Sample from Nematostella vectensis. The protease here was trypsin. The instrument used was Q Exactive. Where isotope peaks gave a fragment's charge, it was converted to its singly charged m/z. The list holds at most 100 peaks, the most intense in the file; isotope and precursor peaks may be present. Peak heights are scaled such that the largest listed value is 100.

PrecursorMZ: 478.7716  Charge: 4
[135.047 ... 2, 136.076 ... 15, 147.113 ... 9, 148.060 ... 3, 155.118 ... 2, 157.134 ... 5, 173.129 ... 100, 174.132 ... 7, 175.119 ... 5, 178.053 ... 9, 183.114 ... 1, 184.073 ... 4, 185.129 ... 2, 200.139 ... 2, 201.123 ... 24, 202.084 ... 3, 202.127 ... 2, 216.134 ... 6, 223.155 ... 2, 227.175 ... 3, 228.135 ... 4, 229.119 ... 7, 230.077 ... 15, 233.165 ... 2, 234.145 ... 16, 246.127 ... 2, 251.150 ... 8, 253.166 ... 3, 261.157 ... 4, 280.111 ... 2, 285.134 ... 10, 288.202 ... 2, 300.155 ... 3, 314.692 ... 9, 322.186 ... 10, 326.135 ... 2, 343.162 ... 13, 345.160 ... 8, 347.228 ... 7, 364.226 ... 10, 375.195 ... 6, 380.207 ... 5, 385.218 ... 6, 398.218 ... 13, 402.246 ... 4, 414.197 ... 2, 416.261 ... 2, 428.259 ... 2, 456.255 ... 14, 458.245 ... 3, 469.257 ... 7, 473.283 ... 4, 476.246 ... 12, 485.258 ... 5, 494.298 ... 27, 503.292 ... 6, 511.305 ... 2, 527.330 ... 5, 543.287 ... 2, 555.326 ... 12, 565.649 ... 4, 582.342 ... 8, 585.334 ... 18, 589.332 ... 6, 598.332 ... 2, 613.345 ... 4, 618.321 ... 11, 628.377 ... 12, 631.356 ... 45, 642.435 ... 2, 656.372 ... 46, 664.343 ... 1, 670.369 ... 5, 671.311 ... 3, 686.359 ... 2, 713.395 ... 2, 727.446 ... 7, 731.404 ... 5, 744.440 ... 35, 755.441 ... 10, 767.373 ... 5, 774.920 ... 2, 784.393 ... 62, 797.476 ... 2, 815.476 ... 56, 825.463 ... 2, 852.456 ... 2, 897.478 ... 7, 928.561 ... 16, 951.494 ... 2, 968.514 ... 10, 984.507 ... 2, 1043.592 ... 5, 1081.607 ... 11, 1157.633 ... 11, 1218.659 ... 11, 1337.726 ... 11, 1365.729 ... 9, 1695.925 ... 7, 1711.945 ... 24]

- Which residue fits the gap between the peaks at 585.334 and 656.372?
  gap=71.038; residue=alanine (A); residue mass=71.037

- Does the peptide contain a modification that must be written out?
  The answer is no.

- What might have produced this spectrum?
  SILRDAVNDLALHFLSK
P(correct): 0.99

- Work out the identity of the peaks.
  y1 (147.113), internal LA-28 (157.134), a2 (173.129), a2 13C (174.132), b2-18 (183.114), internal LA (185.129), b2 (201.123), internal ND-28 (202.084), b2 13C (202.127), y2-18 (216.134), internal LH-28 (223.155), internal IL (227.175), internal DL (229.119), internal ND (230.077), y2 (234.145), internal LH (251.150), internal HF (285.134), internal DLA (300.155), internal ALH (322.186), internal NDL (343.162), y3 (347.228), internal LRD (385.218), internal LHF (398.218), internal NDLA (414.197), internal LRDA (456.255), internal ALHF (469.257), y4 (494.298), internal LHFL (511.305), b5 (585.334), y5-18 (613.345), a6 (628.377), y5 (631.356), b6 (656.372), a7 (727.446), y6 (744.440), b7 (755.441), y7 (815.476), b8-17 (852.456), y8 (928.561), b9 (984.507), y9 (1043.592), y10 (1157.633), y15 (1711.945)

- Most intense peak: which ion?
  m/z 173.129, ion a2, the first 2 residues (SI), charge 1+, minus CO.

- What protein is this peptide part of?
  T-complex protein 1 subunit delta (NEMVEDRAFT_v1g176357, A7T288), residues 251 to 267.